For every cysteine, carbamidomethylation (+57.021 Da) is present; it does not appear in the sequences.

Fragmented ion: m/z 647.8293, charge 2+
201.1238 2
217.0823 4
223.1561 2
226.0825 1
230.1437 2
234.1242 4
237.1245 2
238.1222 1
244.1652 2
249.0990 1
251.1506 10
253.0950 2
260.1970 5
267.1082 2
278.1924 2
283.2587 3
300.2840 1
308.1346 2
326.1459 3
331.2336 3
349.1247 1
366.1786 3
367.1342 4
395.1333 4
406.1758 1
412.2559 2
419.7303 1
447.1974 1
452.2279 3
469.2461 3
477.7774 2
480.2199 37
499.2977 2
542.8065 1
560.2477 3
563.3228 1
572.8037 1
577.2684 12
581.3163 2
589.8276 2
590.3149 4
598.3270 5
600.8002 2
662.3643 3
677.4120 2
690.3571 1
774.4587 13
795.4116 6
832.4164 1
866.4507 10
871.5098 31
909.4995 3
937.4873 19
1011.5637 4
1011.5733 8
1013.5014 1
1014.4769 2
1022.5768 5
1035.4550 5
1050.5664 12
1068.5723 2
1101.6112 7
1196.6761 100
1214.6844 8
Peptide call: AQS[+79.9663]REQLAALK, probability 0.99
Modified residues: phosphorylation on S3
Error: -0.1 ppm
Bond coverage: 3 of 10
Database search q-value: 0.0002
Source protein: ATPase inhibitor, mitochondrial (ATP5IF1, Q9UII2)
Neutral mass: 1293.644 Da
Fragment ions: b9-H3PO4 at 937.4873 | b10-H3PO4 at 1050.5664 | b8-H3PO4 at 866.4507 | b7-H3PO4 at 795.4116 | y2 at 260.1970 | b9 at 1035.4550 | y3 at 331.2336 | b9-H3PO4++ at 469.2461 | y9-H3PO4++ at 499.2977 | y10-H3PO4++ at 563.3228 | b7++ at 447.1974

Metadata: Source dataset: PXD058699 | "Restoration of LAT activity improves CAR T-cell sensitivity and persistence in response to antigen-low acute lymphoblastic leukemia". The sample under study is from Homo sapiens. Digested with trypsin. What were the spectra measured on? Q Exactive HF-X. Fragment m/z values are singly charged equivalents where a charge could be assigned, and as recorded otherwise.